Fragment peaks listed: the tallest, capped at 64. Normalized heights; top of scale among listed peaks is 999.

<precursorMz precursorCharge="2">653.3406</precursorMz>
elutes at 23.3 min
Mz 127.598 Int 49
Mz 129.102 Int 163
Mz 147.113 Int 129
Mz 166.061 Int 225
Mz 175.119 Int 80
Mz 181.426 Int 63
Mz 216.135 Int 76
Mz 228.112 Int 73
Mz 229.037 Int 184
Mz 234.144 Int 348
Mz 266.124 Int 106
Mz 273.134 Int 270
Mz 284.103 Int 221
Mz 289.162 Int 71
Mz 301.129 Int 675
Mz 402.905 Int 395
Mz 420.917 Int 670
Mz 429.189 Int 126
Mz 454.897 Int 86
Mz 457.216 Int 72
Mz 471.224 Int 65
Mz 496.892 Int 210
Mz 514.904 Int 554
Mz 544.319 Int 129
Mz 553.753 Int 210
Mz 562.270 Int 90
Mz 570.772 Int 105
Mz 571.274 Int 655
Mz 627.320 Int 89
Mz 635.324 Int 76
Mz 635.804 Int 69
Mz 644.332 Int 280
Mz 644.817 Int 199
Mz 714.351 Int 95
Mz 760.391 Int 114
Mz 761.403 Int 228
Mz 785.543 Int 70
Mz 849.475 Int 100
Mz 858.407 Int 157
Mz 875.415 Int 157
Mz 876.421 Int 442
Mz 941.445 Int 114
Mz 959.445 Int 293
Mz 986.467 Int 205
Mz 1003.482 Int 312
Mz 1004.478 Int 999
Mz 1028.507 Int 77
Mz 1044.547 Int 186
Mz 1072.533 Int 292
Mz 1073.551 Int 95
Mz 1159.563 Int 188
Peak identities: y1+ +K (147.113) | y2+ +S (234.144) | y9+ (849.475) | b4+ (457.216) | b6+ +GL (627.320) | b7+ +S (714.351) | b9+ +SG (858.407) | b10+ +T (959.445) | b11+ +L (1072.533) | b12+ +S (1159.563) | y1-H2O+ (129.102) | y2-H2O+ (216.135) | b10-H2O+ (941.445) | b10-H2O++ (471.224) | b12-H2O++ (571.274) | a11+ (1044.547) | parent-H2O++ (644.332) | parent-NH3++ (644.817)
What it could be:
- GRNEGLSSGTLSK: 99%
Precursor mass error: -1.4 ppm
Share of listed intensity explained: 32%
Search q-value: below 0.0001
From protein: Triple functional domain protein (TRIO, O75962)

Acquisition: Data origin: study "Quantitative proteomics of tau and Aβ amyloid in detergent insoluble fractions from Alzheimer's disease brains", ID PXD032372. Organism: Homo sapiens. Proteolysis was carried out with trypsin. Acquisition details: instrument Orbitrap Eclipse, fragmentation HCD.